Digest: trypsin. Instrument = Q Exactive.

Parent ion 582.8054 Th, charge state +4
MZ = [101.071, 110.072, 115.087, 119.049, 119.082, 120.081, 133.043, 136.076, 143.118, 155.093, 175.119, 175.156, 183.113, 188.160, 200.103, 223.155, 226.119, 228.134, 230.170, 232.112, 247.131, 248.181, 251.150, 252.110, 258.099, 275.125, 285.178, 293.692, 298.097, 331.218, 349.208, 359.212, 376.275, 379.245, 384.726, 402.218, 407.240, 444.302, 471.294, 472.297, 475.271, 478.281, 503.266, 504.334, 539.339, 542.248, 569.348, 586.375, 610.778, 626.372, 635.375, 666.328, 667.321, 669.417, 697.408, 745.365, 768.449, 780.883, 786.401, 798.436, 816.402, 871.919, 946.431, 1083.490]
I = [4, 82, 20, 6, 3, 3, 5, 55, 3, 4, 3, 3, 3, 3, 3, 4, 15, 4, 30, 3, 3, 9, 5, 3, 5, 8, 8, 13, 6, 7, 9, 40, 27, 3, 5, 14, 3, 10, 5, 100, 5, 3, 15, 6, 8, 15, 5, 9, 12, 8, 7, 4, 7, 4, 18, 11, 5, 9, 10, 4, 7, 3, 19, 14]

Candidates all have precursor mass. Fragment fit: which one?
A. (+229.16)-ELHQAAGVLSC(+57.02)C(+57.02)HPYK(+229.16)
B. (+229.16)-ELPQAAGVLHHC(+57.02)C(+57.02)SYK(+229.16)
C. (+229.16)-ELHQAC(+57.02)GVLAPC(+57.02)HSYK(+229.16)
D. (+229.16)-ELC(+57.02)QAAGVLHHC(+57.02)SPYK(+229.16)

(+229.16)-ELPQAAGVLHHC(+57.02)C(+57.02)SYK(+229.16), option B.

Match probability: 0.99
Matched peaks:
* 101.071 = imm Q
* 110.072 = imm H
* 133.043 = imm C(cam)
* 136.076 = imm Y
* 200.103 = int(QA)
* 223.155 = int(LH-CO)
* 226.119 = int(PQ)
* 228.134 = int(AGV)
* 230.170 = whole tag
* 247.131 = int(HH-CO)
* 251.150 = int(LH)
* 275.125 = int(HH)
* 298.097 = int(HC(+57.02))
* 331.218 = a_1
* 359.212 = b_1
* 376.275 = y_1
* 407.240 = int(GVLH)
* 444.302 = a_2
* 472.297 = b_2
* 539.339 = y_2
* 542.248 = y_6²⁺
* 569.348 = b_3
* 610.778 = y_7²⁺
* 626.372 = y_3
* 667.321 = y_8²⁺
* 669.417 = a_4
* 697.408 = b_4
* 745.365 = y_10²⁺
* 768.449 = b_5
* 780.883 = y_11²⁺
* 786.401 = y_4
* 816.402 = y_12²⁺
* 871.919 = y_13-NH3²⁺
* 946.431 = y_5
* 1083.490 = y_6